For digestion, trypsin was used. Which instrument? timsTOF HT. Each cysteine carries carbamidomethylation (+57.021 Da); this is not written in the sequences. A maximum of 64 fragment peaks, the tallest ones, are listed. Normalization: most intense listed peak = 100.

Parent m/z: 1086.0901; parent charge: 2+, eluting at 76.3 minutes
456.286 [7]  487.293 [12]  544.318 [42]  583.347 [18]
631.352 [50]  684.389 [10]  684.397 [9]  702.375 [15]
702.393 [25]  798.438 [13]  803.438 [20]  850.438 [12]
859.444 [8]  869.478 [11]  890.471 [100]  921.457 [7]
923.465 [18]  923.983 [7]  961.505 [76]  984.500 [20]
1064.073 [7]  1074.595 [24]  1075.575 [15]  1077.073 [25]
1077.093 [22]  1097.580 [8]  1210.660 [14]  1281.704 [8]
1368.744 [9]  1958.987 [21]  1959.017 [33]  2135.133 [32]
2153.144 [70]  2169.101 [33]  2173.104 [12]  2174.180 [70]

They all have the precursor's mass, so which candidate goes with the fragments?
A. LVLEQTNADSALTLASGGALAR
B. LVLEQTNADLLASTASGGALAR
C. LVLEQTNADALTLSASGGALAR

LVLEQTNADLLASTASGGALAR, option B.

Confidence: very high, 99%
Assignments: 487.293 y5+ | 544.318 y6+ | 631.352 y7+ | 702.393 y8+ | 803.438 y9+ | 890.471 y10+ | 961.505 y11+ | 1074.595 y12+ | 923.465 y19++ | 1959.017 y20+ | 583.347 b5+ | 684.389 b6+ | 798.438 b7+ | 869.478 b8+ | 984.500 b9+ | 1097.580 b10+ | 1210.660 b11+ | 1281.704 b12+ | 1368.744 b13+ | 850.438 y18-NH3++ | 1077.073 p-H2O++